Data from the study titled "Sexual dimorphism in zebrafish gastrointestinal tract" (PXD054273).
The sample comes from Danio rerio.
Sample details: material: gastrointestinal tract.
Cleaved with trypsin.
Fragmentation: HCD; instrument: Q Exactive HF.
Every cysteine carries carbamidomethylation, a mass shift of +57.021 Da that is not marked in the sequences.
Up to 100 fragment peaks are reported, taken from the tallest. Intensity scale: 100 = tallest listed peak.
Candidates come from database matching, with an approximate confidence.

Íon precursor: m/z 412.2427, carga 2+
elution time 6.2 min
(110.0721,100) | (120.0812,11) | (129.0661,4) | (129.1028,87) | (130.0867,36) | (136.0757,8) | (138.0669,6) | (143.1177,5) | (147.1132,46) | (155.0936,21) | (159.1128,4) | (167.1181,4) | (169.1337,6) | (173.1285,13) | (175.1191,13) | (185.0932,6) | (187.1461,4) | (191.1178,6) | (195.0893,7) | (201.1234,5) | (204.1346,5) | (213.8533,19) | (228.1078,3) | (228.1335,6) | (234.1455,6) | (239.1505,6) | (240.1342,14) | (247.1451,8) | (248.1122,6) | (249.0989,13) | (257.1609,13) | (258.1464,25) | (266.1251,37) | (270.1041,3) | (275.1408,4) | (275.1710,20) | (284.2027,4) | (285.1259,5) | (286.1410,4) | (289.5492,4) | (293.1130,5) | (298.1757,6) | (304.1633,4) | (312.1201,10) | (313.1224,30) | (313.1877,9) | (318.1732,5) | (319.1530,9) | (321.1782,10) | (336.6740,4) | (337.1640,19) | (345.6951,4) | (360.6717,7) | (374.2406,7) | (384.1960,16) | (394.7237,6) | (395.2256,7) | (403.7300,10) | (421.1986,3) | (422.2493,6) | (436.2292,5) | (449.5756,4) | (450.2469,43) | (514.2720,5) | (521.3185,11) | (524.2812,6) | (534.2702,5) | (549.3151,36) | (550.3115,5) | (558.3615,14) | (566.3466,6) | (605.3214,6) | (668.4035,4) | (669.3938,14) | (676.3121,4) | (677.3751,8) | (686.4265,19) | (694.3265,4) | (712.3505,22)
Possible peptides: {"HQALVQK": "99%"}
Elemental formula: C36H62N12O10; Precursor mass error: -0.4 ppm; Explained intensity: 60%; Backbone bonds with an ion: 6 of 6; Protein match: Large ribosomal subunit protein bL21m (mrpl21, Q05AN2); Protein positions: 79-85; Organism: Danio rerio
Ion assignments: Imm-H (110.0721), y1-H2O (129.1028), y1 (147.1132), b4 (450.2469), b2 (266.1251), y1-NH3 (130.0867), b5 (549.3151), y2-NH3 (258.1464), y2 (275.1710), y6 (686.4265), b3 (337.1640), y5 (558.3615), y6-NH3 (669.3938), y2-H2O (257.1609), b2-NH3 (249.0989), a5 (521.3185), prec-NH3++ (403.7300), b3-H2O (319.1530), internal QAL (313.1877), b6 (677.3751), y3 (374.2406), a4 (422.2493), b2-H2O (248.1122), internal VQ (228.1335)